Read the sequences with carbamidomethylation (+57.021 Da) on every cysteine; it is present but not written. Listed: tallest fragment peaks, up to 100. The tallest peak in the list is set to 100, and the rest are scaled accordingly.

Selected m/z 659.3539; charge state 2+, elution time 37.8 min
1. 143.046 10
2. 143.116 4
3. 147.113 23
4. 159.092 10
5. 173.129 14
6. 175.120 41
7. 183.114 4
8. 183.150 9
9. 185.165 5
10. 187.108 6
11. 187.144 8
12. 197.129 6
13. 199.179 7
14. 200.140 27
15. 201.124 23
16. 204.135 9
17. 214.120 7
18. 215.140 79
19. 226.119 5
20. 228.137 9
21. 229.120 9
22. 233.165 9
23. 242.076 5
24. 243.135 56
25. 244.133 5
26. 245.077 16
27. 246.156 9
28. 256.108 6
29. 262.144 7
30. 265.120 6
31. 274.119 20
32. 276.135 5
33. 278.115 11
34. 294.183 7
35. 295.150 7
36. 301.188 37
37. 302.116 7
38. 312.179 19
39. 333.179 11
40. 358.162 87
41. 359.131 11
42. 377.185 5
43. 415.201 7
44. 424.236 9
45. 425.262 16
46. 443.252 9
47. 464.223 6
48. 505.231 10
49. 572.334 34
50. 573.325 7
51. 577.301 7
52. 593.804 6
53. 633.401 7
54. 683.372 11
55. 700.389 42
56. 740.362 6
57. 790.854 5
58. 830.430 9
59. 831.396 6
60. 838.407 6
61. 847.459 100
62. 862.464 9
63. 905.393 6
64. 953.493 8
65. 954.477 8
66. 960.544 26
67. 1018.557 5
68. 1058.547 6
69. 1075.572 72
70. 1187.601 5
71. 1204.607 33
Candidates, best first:
1. IEDIFQFLHR [firm]
Modifications: none; Precursor mass error: +4.2 ppm; Cleavages seen: 9 of 9; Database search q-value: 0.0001; Observed mass: 1316.693 Da; Stretches of unproven order: none
Fragment assignments:
  175.120 y1
  312.179 y2
  425.262 y3
  572.334 y4
  700.389 y5
  847.459 y6
  424.236 y6++
  960.544 y7
  1075.572 y8
  1204.607 y9
  243.135 b2
  358.162 b3
  295.150 y2-NH3
  683.372 y5-NH3
  830.430 y6-NH3
  1058.547 y8-NH3
  1187.601 y9-NH3
  593.804 y9-H2O++
  215.140 a2
  201.124 DI-CO internal
  229.120 DI internal
  245.077 ED internal
  276.135 FQ internal
  505.231 EDIF internal

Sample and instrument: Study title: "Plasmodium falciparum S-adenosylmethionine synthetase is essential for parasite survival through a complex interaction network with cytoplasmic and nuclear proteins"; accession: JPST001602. Recorded for this sample: organism: Plasmodium falciparum; strain: NF54; extract: streptavidin pull-down of biotinylated proteins; method: nanoLC-MS/MS Orbitrap Exploris 480 DDA positive mode. Proteins were proteolysed with trypsin. Fragmentation = HCD.